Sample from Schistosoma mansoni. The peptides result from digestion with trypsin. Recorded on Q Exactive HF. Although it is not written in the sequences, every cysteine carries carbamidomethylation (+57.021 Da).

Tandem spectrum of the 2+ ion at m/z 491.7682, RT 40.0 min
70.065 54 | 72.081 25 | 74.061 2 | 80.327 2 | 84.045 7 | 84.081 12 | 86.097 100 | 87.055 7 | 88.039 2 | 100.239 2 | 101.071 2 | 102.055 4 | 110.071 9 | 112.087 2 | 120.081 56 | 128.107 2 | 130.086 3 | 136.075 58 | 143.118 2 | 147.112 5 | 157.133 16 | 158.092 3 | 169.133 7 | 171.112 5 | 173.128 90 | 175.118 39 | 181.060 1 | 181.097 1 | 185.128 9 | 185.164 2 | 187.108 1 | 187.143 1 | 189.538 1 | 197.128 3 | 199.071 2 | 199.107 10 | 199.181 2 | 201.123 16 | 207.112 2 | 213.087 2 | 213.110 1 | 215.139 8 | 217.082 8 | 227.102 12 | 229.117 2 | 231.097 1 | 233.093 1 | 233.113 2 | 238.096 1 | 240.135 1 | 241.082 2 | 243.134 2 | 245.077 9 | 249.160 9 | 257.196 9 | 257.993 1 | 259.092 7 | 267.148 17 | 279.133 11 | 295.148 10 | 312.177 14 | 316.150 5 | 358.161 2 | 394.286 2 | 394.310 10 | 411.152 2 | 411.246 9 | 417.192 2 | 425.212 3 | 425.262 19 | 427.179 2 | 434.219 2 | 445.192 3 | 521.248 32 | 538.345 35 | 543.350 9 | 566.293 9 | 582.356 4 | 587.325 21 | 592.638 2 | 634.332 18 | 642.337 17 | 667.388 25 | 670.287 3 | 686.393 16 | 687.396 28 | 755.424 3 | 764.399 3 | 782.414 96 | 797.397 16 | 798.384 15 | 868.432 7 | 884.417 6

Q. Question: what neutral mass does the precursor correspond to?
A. It comes to 981.522 Da, via (m/z − 1.00728) × 2.

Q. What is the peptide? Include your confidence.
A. SLDELIHR - 0.99

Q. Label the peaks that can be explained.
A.
84.045 → immonium E-H2O
86.097 → immonium L/I
88.039 → immonium D
102.055 → immonium E
110.071 → immonium H
112.087 → immonium R-NH3
158.092 → y(1)-NH3
173.128 → a(2)
175.118 → y(1)
201.123 → b(2)
215.139 → internal-EL-CO
217.082 → internal-DE-CO
229.117 → internal-LD
243.134 → internal-EL
245.077 → internal-DE
295.148 → y(2)-NH3
312.177 → y(2)
316.150 → b(3)
358.161 → internal-LDE
425.262 → y(3)
427.179 → b(4)-H2O
445.192 → b(4)
538.345 → y(4)
667.388 → y(5)
764.399 → y(6)-H2O
782.414 → y(6)
Apparently also in the isolation window: LAYISCVR, 2+, precursor 491.26. Ions: b(2) 185.128, y(3) 434.219, y(4) 521.248, y(5) 634.332, y(6) 797.397, y(7) 868.432